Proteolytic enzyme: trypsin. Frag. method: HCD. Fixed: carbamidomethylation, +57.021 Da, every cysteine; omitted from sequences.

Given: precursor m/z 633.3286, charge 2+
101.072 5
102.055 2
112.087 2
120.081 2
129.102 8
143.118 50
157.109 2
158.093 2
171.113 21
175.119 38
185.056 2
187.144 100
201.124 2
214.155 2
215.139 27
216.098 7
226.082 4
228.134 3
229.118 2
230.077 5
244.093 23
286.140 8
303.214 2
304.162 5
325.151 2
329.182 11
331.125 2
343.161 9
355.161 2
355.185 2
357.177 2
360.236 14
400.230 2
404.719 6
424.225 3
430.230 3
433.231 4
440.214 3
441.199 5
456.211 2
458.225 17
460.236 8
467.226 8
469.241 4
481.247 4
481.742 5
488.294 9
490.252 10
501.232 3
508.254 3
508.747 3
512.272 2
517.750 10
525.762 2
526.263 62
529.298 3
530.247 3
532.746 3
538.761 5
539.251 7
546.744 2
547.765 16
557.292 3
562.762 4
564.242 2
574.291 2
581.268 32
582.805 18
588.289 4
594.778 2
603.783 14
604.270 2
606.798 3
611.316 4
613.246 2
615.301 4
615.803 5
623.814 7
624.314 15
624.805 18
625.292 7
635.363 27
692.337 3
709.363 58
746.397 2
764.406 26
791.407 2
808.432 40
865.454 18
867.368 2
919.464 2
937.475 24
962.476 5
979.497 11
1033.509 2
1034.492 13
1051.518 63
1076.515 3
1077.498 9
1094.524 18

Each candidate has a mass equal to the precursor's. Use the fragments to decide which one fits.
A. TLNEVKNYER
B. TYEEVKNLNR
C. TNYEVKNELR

(A)
Matched b and y ions: 17 for A, 2 for B and 3 for C.

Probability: 99%
Identified fragments:
187.144	a2
1051.518	y8
526.263	y8²⁺
709.363	y5
808.432	y6
175.119	y1
581.268	y4
215.139	b2
937.475	y7
244.093	internal NE
582.805	y9²⁺
458.225	b4
1034.492	y8-NH3
329.182	b3
517.750	y8-NH3²⁺
343.161	internal NEV
467.226	y3
460.236	y7-H2O²⁺
216.098	internal NE-CO
404.719	y6²⁺
304.162	y2
441.199	b4-NH3
226.082	internal NE-H2O
469.241	y7²⁺
557.292	b5
228.134	internal LN
430.230	a4
440.214	b4-H2O
692.337	y5-NH3
529.298	a5
564.242	y4-NH3
357.177	internal LNE
919.464	y7-H2O
229.118	internal EV
112.087	imm. R-NH3
102.055	imm. E
355.185	y5²⁺
201.124	internal EV-CO
791.407	y6-NH3
574.291	y9-NH3²⁺
325.151	internal NEV-H2O
158.093	y1-NH3
1033.509	y8-H2O
157.109	y1-H2O